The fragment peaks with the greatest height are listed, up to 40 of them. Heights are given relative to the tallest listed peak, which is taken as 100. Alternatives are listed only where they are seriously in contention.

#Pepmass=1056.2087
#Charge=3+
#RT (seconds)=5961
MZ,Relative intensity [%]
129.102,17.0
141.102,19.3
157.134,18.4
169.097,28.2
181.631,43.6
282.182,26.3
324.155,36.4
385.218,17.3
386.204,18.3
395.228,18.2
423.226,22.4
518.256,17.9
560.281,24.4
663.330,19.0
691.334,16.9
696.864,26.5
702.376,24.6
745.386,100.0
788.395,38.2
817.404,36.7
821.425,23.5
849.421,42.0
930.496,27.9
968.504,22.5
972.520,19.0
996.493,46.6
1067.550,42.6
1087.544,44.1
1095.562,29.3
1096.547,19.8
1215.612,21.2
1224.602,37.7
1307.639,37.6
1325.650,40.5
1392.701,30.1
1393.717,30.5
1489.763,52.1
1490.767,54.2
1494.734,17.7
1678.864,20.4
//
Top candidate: LAGDQNLHFVETPALAPPEVHIDIADQQK
Probability: 0.90
Modifications: none
Calculated mass: 3165.6095 Da
Mass error: -1.6 ppm
Observed mass: 3165.604 Da
Order not shown by the fragments: L1-H8, P13-A16, P18-V20, I24-A25, D26-K29
Marked peaks: 129.102 [y1-H2O]; 141.102 [internal PA-CO]; 157.134 [a2]; 169.097 [internal PA]; 282.182 [internal PAL]; 324.155 [internal PPE]; 385.218 [y3-H2O]; 386.204 [y3-NH3]; 423.226 [internal PPEV]; 518.256 [y4]; 560.281 [internal PPEVH]; 663.330 [b12^2]; 696.864 [y12^2]; 702.376 [y6]; 745.386 [y13^2]; 817.404 [y7]; 821.425 [a8]; 849.421 [b8]; 930.496 [y8]; 996.493 [b9]; 1067.550 [y9]; 1095.562 [b10]; 1224.602 [b11]; 1307.639 [b12-H2O]; 1325.650 [b12]; 1392.701 [y12]; 1489.763 [y13]; 1490.767 [y13 iso1]

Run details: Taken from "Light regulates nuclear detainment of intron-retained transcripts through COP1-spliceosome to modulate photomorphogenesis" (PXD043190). This sample is of Arabidopsis thaliana origin. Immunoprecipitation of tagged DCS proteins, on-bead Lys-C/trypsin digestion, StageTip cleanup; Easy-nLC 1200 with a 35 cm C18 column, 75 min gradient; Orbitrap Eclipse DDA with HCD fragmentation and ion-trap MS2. Experimental condition: genotype: DCS2 overexpression (YFP tag); treatment: immunoprecipitation bait DCS2 (YFP tag). Protein cleavage by trypsin. Ions fragmented via HCD.